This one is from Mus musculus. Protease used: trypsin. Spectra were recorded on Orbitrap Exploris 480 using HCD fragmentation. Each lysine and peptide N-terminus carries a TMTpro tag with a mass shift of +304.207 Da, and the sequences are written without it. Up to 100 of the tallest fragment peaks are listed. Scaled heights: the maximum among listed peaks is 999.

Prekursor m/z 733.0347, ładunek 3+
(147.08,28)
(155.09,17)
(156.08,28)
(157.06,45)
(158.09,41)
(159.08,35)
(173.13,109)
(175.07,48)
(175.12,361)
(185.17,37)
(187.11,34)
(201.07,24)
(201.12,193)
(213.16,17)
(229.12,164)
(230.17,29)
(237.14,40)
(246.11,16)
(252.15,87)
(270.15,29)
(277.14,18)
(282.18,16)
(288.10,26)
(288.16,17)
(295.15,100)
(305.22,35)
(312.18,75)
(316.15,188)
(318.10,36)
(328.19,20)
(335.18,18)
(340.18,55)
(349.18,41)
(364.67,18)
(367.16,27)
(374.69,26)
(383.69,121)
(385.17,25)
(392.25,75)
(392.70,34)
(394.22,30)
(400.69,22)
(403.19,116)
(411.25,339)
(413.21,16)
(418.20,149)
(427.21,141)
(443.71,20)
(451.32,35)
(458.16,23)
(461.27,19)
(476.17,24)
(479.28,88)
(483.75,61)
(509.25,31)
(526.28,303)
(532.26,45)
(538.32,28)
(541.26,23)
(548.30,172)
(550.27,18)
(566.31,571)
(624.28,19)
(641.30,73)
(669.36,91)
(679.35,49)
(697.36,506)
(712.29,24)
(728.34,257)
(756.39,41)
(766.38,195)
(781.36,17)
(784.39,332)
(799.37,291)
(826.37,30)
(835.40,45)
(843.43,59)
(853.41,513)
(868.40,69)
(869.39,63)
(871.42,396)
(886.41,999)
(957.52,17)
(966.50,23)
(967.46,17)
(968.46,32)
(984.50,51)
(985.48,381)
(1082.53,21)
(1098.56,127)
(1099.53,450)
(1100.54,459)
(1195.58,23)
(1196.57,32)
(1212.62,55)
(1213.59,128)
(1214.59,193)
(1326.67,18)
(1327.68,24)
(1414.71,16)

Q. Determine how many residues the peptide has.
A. A total of 18 residues.

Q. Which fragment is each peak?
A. 175.12: y1, 312.18: y2, 411.25: y3, 526.28: y4, 641.30: y5, 728.34: y6, 364.67: y6 2+, 799.37: y7, 886.41: y8, 443.71: y8 2+, 985.48: y9, 1098.56: y10, 1213.59: y11, 1326.67: y12, 392.25: b1, 479.28: b2, 566.31: b3, 697.36: b4, 784.39: b5, 871.42: b6, 984.50: b7, 1099.53: b8, 1212.62: b9, 158.09: y1-NH3, 295.15: y2-NH3, 394.22: y3-NH3, 509.25: y4-NH3, 624.28: y5-NH3, 781.36: y7-H2O, 868.40: y8-H2O, 869.39: y8-NH3, 967.46: y9-H2O, 1195.58: y11-H2O, 1196.57: y11-NH3, 461.27: b2-H2O, 548.30: b3-H2O, 679.35: b4-H2O, 766.38: b5-H2O, 853.41: b6-H2O, 966.50: b7-H2O, 538.32: a3, 669.36: a4, 756.39: a5, 843.43: a6, 147.08: int(SS-CO), 157.06: int(SS-H2O), 159.08: int(SA), 173.13: int(SI-CO), 175.07: int(SS), 185.17: int(LV-CO), 187.11: int(VS), 201.12: int(SI), 213.16: int(LV), 229.12: int(ID), 237.14: int(VH), 246.11: int(SAS), 270.15: int(SSI-H2O), 288.16: int(SSI), 316.15: int(SID), 318.10: int(SDD), 328.19: int(DLV), 403.19: int(SSID), 305.22: whole tag, 1100.54: b8 isotope, 1327.68: y12 isotope

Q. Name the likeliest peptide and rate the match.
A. {"SSSMSSIDLVSASDDVHR": "99%"}